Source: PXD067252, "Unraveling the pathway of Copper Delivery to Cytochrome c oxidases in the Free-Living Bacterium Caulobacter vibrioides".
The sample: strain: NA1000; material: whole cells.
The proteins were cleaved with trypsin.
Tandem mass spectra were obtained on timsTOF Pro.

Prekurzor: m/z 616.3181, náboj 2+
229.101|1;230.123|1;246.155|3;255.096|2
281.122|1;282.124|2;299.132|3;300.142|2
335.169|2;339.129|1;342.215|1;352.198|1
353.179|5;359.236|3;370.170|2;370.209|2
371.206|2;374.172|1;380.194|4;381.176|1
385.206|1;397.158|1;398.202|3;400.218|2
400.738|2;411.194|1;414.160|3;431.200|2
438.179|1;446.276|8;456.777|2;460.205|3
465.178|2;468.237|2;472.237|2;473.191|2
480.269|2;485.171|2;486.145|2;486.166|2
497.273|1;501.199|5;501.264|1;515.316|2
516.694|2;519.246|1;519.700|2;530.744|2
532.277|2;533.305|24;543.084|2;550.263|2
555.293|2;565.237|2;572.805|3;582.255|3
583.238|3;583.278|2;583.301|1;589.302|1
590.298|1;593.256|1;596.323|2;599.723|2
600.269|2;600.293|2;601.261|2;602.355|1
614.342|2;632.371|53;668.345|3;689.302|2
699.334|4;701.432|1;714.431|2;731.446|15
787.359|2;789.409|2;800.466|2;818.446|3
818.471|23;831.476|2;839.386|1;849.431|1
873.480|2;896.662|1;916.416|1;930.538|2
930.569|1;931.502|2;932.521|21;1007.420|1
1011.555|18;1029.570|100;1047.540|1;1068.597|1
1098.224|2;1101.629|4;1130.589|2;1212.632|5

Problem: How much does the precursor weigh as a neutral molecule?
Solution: Neutral mass: 1230.622 Da; formula: (m/z − 1.00728) × 2.

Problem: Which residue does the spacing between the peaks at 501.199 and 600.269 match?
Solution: The peaks are 99.070 apart, matching valine (V) with residue mass 99.068.

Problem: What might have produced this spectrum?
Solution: SDPNSVVSSLAR (prob. 0.99)

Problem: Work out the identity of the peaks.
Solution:
m/z 246.155: y2
m/z 342.215: y3-NH3
m/z 359.236: y3
m/z 398.202: int. PNSV
m/z 400.218: int. NSVV
m/z 400.738: y8-H2O++
m/z 414.160: b4
m/z 446.276: y4
m/z 497.273: int. PNSVV
m/z 501.199: b5
m/z 533.305: y5
m/z 572.805: y11++
m/z 582.255: b6-H2O
m/z 583.238: b6-NH3
m/z 600.269: b6
m/z 632.371: y6
m/z 699.334: b7
m/z 731.446: y7
m/z 800.466: y8-H2O
m/z 818.471: y8
m/z 932.521: y9
m/z 1011.555: y10-H2O
m/z 1029.570: y10

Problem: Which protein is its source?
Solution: AlphaE superfamily protein (CCNA_01673, A0A0H3C9Z8), residues 75 to 86.

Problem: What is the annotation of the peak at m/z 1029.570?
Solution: The peak at m/z 1029.570 belongs to y10, i.e. the last 10 residues (PNSVVSSLAR), charge 1+.